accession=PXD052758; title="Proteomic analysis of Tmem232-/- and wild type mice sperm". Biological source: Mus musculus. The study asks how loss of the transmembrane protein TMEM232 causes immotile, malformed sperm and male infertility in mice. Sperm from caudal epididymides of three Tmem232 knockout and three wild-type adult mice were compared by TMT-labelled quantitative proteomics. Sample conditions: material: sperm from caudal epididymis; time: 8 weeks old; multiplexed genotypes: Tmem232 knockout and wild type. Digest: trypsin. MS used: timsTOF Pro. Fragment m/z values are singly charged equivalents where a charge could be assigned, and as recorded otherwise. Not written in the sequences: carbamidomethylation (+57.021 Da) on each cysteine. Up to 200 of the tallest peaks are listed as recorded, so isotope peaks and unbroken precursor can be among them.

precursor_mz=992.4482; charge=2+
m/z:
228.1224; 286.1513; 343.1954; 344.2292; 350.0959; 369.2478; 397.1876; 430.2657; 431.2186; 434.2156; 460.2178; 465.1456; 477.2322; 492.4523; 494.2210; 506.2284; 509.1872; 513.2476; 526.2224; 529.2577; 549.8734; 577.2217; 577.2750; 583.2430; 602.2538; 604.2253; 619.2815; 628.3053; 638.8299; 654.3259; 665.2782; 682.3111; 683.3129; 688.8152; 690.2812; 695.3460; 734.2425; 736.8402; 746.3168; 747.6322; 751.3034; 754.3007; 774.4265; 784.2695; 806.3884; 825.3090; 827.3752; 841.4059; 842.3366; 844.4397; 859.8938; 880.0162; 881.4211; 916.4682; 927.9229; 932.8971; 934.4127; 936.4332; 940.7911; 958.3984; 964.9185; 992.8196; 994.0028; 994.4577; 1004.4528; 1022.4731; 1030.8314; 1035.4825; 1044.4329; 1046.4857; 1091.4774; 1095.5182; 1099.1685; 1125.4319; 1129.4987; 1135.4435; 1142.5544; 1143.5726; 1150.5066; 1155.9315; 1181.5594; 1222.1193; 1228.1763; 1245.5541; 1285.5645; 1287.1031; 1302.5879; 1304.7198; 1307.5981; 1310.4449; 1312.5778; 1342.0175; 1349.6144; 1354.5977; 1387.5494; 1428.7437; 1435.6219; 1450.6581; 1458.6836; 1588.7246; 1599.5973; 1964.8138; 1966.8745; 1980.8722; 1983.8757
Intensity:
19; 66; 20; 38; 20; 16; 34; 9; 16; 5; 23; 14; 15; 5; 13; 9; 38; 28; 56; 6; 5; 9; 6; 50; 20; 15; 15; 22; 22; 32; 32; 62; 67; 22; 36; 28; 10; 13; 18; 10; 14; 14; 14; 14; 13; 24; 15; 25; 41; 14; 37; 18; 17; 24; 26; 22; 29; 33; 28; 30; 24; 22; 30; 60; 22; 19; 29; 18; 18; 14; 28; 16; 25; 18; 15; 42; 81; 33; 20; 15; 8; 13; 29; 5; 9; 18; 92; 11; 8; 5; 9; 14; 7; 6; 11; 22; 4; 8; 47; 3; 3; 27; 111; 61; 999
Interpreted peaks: 430.2657 is y4 | 916.4682 is y9 | 1142.5544 is y11 | 1302.5879 is y12 | 1458.6836 is y14 | 397.1876 is b3 | 526.2224 is b4 | 583.2430 is b5 | 682.3111 is b6 | 842.3366 is b7 | 1285.5645 is y12-NH3 | 509.1872 is b4-NH3 | 665.2782 is b6-NH3 | 825.3090 is b7-NH3
Putative peptide: [Delta:H(2)C(2)]-NQQEGVCPEGSIDNSPVK
Conf.: 40%
Next best: none close
Observed mass: 1982.882 Da